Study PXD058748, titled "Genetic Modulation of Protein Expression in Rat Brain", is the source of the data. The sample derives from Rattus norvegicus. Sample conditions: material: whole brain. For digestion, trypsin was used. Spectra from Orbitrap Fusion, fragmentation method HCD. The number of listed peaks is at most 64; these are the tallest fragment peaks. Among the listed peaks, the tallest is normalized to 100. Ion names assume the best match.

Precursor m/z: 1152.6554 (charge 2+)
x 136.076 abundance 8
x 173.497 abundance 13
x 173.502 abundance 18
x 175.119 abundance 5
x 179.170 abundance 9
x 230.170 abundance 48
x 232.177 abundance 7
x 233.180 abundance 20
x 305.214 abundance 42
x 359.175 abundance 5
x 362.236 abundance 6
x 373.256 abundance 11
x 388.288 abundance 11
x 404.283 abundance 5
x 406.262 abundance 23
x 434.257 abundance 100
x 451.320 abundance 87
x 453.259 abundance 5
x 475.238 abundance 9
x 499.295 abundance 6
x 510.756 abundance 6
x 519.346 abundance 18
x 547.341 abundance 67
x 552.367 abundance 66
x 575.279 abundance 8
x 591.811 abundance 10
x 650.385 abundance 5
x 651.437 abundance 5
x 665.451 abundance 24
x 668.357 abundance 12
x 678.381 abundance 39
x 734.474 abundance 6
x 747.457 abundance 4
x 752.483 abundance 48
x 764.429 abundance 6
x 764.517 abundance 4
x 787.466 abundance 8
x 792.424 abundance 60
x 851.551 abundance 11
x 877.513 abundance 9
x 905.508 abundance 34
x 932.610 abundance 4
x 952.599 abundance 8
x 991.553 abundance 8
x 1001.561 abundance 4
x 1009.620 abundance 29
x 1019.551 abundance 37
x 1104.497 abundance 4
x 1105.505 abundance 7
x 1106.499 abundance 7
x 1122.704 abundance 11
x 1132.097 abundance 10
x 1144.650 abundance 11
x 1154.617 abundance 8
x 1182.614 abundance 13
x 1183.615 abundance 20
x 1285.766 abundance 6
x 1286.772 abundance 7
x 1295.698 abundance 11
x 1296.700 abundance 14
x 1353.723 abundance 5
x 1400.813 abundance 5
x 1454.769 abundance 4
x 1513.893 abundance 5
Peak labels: 451.320: y1, 552.367: y2, 665.451: y3, 752.483: y4, 851.551: y5, 952.599: y6, 1009.620: y7, 1122.704: y8, 1285.766: y9, 434.257: b1, 547.341: b2, 678.381: b3, 792.424: b4, 905.508: b5, 1019.551: b6, 1182.614: b7, 1295.698: b8, 734.474: y4-H2O, 406.262: a1, 519.346: a2, 650.385: a3, 764.429: a4, 877.513: a5, 991.553: a6, 1154.617: a7, 359.175: internal-LMN, 136.076: imm. Y, 305.214: intact tag, 1286.772: y9 M+1, 1296.700: b8 M+1
Candidate: (+304.21)-ELMNLNYLGTVSLTK(+304.21) (secure)
PTMs: a TMTpro tag on the N-terminus and a TMTpro tag on K15
Formula: C91[13C]14H176N20[15N]4O30S
Mass error: -4.1 ppm
Backbone bonds with an ion: 14 of 14
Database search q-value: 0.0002
Source protein: Dehydrogenase/reductase 7 (Dhrs7, D4A0T8)
Position in protein: 157-171
Organism: Rattus norvegicus
Stretches of unproven order: none